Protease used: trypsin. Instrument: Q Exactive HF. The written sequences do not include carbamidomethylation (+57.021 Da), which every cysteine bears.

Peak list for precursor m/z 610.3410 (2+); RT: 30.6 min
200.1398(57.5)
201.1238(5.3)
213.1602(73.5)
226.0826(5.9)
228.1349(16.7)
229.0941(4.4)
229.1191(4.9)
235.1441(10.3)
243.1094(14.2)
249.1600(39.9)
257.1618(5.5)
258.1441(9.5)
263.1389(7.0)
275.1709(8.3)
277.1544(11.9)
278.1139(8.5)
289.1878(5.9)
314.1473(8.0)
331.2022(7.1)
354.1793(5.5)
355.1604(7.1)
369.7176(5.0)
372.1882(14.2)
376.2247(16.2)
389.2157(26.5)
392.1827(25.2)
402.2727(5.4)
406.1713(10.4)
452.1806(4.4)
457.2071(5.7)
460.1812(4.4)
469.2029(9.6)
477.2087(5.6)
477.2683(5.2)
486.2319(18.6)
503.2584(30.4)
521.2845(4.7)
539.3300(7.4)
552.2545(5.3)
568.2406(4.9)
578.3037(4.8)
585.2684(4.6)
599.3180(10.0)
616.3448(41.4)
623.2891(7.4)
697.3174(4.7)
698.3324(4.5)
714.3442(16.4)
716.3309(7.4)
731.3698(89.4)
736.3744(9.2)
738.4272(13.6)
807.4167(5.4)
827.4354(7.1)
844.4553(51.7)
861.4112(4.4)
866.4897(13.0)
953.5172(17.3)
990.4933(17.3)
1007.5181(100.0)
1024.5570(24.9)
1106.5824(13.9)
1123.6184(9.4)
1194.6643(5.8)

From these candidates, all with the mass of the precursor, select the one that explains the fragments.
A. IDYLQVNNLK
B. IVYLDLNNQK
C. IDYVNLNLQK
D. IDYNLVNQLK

Pick B, IVYLDLNNQK.

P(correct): 0.99
Interpreted peaks: y2 275.1709, y3 389.2157, y4 503.2584, y5 616.3448, y6 731.3698, y7 844.4553, y8 1007.5181, y9 1106.5824, b2 213.1602, b3 376.2247, y2-H2O 257.1618, y2-NH3 258.1441, y3-NH3 372.1882, y4-NH3 486.2319, y5-NH3 599.3180, y6-NH3 714.3442, y7-NH3 827.4354, y8-NH3 990.4933, internal-LD-CO 201.1238, internal-NN 229.0941, internal-LD 229.1191, internal-VY-CO 235.1441, internal-NQ 243.1094, internal-YL-CO 249.1600, internal-VY 263.1389, internal-YL 277.1544, internal-YLD 392.1827, internal-DLNN 457.2071
Looks chimeric with: NIYNQAVASGAGAAHIAAK (3+), giving b2 228.1349, y3 289.1878, y4 402.2727, y5 539.3300, y8 738.4272, y10 866.4897, y11 953.5172, y12 1024.5570, y13 1123.6184, y14 1194.6643